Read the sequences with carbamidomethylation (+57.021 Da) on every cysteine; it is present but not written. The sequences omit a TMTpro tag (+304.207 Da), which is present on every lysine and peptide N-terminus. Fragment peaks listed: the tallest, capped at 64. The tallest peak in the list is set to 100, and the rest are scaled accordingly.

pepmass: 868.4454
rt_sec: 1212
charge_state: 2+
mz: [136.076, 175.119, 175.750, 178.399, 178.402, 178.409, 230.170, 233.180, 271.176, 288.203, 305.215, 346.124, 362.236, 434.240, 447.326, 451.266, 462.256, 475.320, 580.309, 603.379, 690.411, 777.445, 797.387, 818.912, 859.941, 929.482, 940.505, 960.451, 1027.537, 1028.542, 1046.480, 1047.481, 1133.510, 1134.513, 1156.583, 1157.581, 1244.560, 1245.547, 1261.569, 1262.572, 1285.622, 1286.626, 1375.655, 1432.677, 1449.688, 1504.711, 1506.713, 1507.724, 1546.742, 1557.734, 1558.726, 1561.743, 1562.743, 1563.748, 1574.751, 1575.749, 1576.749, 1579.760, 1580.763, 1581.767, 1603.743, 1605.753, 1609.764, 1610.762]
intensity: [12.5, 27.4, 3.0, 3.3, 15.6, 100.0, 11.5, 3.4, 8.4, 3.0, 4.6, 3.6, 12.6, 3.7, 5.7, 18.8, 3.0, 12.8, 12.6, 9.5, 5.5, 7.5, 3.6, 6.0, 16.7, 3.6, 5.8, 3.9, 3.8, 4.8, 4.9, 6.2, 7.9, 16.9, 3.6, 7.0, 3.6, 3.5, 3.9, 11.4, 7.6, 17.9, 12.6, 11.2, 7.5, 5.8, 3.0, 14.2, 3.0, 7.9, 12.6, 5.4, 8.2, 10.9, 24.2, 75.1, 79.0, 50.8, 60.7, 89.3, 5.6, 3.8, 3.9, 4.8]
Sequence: GLQSSYSEEYLR
Probability: 0.99
PTMs: only the fixed ones | Elemental formula: C70[13C]7H119N17[15N]2O26 | Calculated monoisotopic mass: 1734.8749 Da | Bond coverage: 11 of 11 | Protein's organism: Homo sapiens
Fragment annotation: 136.076: Y immonium; 175.119: y1+; 271.176: y2-NH3+; 288.203: y2+; 305.215: cleaved tag; 346.124: int. SEE; 362.236: b1+; 434.240: y3-NH3+; 447.326: a2+; 451.266: y3+; 475.320: b2+; 580.309: y4+; 603.379: b3+; 690.411: b4+; 777.445: b5+; 940.505: b6+; 1027.537: b7+; 1028.542: b7+ 13C; 1046.480: y8+; 1047.481: y8+ 13C; 1133.510: y9+; 1156.583: b8+; 1261.569: y10+; 1285.622: b9+

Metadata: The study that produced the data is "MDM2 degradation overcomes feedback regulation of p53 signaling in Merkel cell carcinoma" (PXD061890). Sample organism: Homo sapiens. Cleaved with trypsin. Data were collected with HCD fragmentation on Orbitrap Fusion Lumos.